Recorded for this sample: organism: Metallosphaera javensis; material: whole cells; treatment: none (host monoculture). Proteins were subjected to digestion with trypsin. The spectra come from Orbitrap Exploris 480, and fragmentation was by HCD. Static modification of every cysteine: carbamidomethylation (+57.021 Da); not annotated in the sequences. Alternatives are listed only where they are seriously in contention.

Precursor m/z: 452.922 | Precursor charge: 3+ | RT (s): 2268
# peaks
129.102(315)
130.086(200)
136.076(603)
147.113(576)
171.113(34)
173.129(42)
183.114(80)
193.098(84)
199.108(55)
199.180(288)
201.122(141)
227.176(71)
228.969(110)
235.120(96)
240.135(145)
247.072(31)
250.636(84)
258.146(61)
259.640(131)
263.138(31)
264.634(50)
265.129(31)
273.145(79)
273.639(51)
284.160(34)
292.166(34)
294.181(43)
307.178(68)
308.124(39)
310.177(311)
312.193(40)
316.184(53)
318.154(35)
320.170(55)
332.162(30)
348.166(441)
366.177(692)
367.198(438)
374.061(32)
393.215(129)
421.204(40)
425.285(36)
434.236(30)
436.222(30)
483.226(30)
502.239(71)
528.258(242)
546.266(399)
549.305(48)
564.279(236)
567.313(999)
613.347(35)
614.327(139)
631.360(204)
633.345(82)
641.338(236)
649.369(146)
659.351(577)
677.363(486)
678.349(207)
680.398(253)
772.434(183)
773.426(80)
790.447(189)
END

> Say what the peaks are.
ion	m/z
y1 +K	147.113
y2 +Y	310.177
y3 +G	367.198
y5 +IS	567.313
y5++	284.160
y6 +I	680.398
b3 +EVH	366.177
b5 +PT	564.279
b6 +I	677.363
b7 +I	790.447
y1-H2O	129.102
y1-NH3	130.086
y2-H2O	292.166
y4-H2O	436.222
y5-H2O	549.305
b3-H2O	348.166
b5-H2O	546.266
b5-H2O++	273.639
b6-H2O	659.351
b7-H2O	772.434
a2	201.122
a6	649.369
int(PT-CO)	171.113
int(PT)	199.108
int(II-CO)	199.180
int(II)	227.176
int(HP)	235.120
int(ISG-H2O)	240.135
int(ISG)	258.146
int(PTI-H2O)	294.181
int(SGY)	308.124
int(PTI)	312.193
immonium Y	136.076

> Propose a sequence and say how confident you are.
EVHPTIIISGYK
P(correct): 0.99
Alternatives: none found

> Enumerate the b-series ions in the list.
b3, b5, b6 and b7.

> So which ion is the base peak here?
It is y5 at m/z 567.313: the last 5 residues (ISGYK), charge 1+.

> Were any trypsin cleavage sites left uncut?
None.

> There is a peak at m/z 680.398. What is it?
Peak m/z 680.398 -> y6: the last 6 residues (IISGYK), charge 1+.